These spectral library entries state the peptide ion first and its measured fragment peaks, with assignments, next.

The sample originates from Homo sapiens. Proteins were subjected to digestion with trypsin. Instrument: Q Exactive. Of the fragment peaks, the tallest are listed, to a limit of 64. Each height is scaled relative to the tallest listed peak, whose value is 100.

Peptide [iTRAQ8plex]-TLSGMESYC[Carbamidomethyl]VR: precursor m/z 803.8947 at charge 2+
110.072 11
133.043 12 C(cam) immonium
136.076 25 Y immonium
139.087 15
141.093 27
141.103 13
143.100 32
145.100 32
145.110 18
147.109 34
149.117 16
157.097 9
158.092 12 y1-NH3
159.104 20
160.088 39
161.111 16
162.095 37
163.098 51
163.111 23
175.119 54 y1
201.183 100
203.184 49
205.190 25
219.194 41
221.194 17
223.201 8
244.165 18
259.093 7
272.172 44
304.229 8
305.209 25
306.158 9
348.196 15
362.230 19
388.246 35
404.276 8
406.257 26 b1
418.294 25
434.254 55
451.315 20
519.339 12 b2
547.336 8
548.369 29
598.332 9
630.349 21
662.365 25
663.378 12
684.313 21 y5
751.924 12
775.452 9
794.893 10 precursor-H2O++
841.489 9
945.516 11
1001.411 11 y8
1059.593 8
1060.577 8
1088.450 22 y9
1173.620 8
1198.645 7
1201.534 16 y10
1258.551 8
1300.663 8
1301.661 12
1302.589 49
Confidence: 99%

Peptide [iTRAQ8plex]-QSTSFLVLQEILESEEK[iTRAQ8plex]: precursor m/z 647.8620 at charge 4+
101.071 16 Q immonium
102.055 29 E immonium
110.072 36
136.076 22
139.086 10
141.093 16
143.100 17
145.100 15
145.110 12
147.108 20
153.109 13
159.091 22
160.088 8
162.094 9
163.098 10
163.111 8
175.119 15
201.183 54
203.183 25
205.191 16
215.139 12
217.081 9
219.194 45
221.194 19
223.202 12
240.097 13
241.082 9
242.149 26
243.133 16
258.108 23
259.092 8
305.209 24 whole tag
336.683 8
354.165 9
371.191 23 int. LQE
404.279 14
418.294 24
433.268 25 b1
451.315 100 y1
452.324 13
508.338 12
531.378 12
534.300 9
562.349 13 y2-H2O
564.401 17
565.359 9
580.358 31 y2
610.346 10
644.463 9
690.370 21 b4-H2O
708.380 16 b4
709.405 19 y3
719.394 16
796.431 20 y4
822.455 9
837.419 10
844.546 14
845.537 8
855.445 31 b5
856.437 9
891.547 13
925.462 9 y5
968.532 32 b6
1067.601 21 b7
Confidence: 99%

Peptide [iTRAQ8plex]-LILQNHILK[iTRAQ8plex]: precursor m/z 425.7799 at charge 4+
101.071 6 Q immonium
104.053 5
110.072 71 H immonium
129.103 5
131.118 7
139.087 12
141.093 21
141.102 5
143.100 27
145.100 15
145.109 17
147.109 19
149.116 9
153.109 85
157.097 6
159.104 5
160.088 8
161.111 9
162.094 8
163.111 6
175.119 6
178.134 10
188.152 5
199.181 11
201.183 47
203.184 25
205.190 10
219.193 26
221.194 13
223.155 11
223.202 5
224.115 6
225.098 6
235.083 10
242.150 8
251.150 7
252.109 19
263.138 7
304.227 13
305.209 28 whole tag
346.220 6
362.156 6
363.141 18
365.194 6 int. NHI
380.167 9 int. QNH
390.300 13 a1
404.279 9
407.770 5 y4++
418.294 100 b1
436.253 7
448.230 10
450.259 10
451.315 57 y1
465.253 8
476.226 9
493.249 10 int. LQNH
519.819 5
520.316 6 y6-NH3++
531.378 20 b2
564.400 50 y2
578.343 8
586.366 5
606.337 8
677.484 19 y3
Confidence: 99%

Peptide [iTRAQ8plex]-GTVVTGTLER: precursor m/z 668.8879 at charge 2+
110.072 19
112.087 10 R-NH3 immonium
133.061 9
136.076 10
139.087 13
141.093 28
141.102 12
143.100 35
145.100 34
145.110 16
147.109 30
149.116 9
158.081 12
158.093 13 y1-NH3
159.104 25
160.088 81
161.111 20
162.095 75
163.098 100
163.111 28
175.119 81 y1
187.143 9
199.072 8
201.183 98
203.184 53
205.190 25
219.193 43
221.194 18
256.092 12
305.209 21
321.203 8
352.198 10
362.230 30 b1
369.224 11
381.737 8
404.279 9
407.320 14
419.249 13
436.250 10
445.267 9 b2-H2O
446.256 12
451.315 23
463.279 16 b2
476.276 12
482.308 24
511.351 20
562.350 19 b3
575.336 18
659.884 11 precursor-H2O++
661.421 16 b4
676.358 14 y6
688.429 10
775.434 16 y7
874.500 14 y8
975.545 11 y9
988.542 8
1014.557 10
1030.523 16
1032.568 98
1034.597 12
1118.586 13
1190.651 13
1192.671 13
1194.675 15
Confidence: 99%